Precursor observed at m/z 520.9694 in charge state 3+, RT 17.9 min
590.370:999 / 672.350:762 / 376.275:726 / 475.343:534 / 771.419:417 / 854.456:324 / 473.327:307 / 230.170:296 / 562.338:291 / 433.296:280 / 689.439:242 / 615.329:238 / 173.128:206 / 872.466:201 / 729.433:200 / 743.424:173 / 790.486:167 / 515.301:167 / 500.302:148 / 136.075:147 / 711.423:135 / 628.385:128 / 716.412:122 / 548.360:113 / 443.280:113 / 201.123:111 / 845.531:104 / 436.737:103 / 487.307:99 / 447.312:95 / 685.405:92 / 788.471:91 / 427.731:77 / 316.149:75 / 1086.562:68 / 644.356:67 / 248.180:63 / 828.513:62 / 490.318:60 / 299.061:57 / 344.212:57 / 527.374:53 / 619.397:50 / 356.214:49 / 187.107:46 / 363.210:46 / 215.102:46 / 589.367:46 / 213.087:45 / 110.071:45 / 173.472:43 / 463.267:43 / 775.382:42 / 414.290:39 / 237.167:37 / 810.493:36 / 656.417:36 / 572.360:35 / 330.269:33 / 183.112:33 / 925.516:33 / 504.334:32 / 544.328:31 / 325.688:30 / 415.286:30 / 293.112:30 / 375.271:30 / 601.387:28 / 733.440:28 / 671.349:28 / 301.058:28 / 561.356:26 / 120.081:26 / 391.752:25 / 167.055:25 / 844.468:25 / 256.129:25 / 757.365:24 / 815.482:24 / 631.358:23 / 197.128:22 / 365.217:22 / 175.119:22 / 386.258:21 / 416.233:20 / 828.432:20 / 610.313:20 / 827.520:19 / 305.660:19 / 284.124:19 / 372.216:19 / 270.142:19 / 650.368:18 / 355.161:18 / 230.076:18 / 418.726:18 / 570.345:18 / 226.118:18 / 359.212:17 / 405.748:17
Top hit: [TMT6plex]-NVGN[Deamidated]GVTVDVK[TMT6plex]
Confidence: very strong, 99%
Modified residues: a TMT 6/10/11-plex tag on the N-terminus, deamidation on N4 and a TMT 6/10/11-plex tag on K11
Elemental formula: C62[13C]8H119N15[15N]2O22
Explained intensity: 59%
Protein: Thioredoxin-like fold domain-containing protein (CTHT_0055090, G0SBX0)
Precursor neutral mass: 1559.886 Da
Residues the ladder does not order: none
Fragment matches: 173.128: int(VT-CO) | 183.112: int(VT-H2O) | 187.107: int(VD-CO) | 201.123: int(VT) | 215.102: int(VD) | 230.076: int(GN[Deamidated]G) | 230.170: tag ion | 316.149: int(TVD) | 344.212: b1 | 376.275: y1 | 415.286: a2 | 443.280: b2 | 475.343: y2 | 500.302: b3 | 572.360: y3-H2O | 590.370: y3 | 615.329: b4 | 644.356: a5 | 672.350: b5 | 689.439: y4 | 743.424: a6 | 771.419: b6 | 790.486: y5 | 844.468: a7 | 854.456: b7-H2O | 872.466: b7 | 1086.562: b9

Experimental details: The sample under study is from Thermochaetoides thermophila. Recorded for this sample: strain: CGMCC 3.17990; material: mycelium; medium: CCM medium; time: 3 days growth; temperature: 30, 50 and 55 °C mixed in one TMT set; fraction: 13. The sample was digested using trypsin. The spectra come from Q Exactive Plus, and fragmentation was by HCD.